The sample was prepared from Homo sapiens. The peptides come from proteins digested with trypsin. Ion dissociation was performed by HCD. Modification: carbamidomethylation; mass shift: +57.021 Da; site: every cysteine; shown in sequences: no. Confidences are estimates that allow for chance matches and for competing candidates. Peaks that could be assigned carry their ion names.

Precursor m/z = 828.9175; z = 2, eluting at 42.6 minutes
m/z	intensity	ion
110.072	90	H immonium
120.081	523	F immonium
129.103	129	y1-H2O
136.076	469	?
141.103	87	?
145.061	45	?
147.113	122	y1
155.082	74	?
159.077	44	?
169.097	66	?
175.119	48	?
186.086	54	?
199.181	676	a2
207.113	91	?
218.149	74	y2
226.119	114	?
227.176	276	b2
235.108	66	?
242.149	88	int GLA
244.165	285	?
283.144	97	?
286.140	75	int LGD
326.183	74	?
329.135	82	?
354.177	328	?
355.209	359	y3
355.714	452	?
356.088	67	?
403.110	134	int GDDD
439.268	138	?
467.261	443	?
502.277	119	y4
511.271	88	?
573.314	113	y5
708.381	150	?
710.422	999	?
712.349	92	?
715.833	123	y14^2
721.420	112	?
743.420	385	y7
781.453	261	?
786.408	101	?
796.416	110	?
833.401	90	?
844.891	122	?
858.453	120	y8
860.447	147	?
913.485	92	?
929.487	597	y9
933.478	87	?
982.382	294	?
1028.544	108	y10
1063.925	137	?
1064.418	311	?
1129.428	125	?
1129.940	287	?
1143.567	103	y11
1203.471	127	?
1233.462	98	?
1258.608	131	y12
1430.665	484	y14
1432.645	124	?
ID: LLGDDDVADGLAFHAK 0.99
PTMs: none | Matched intensity: 41% | Precursor neutral mass: 1655.820 Da | Residues whose order the peaks leave open: G3-D4, G10-L11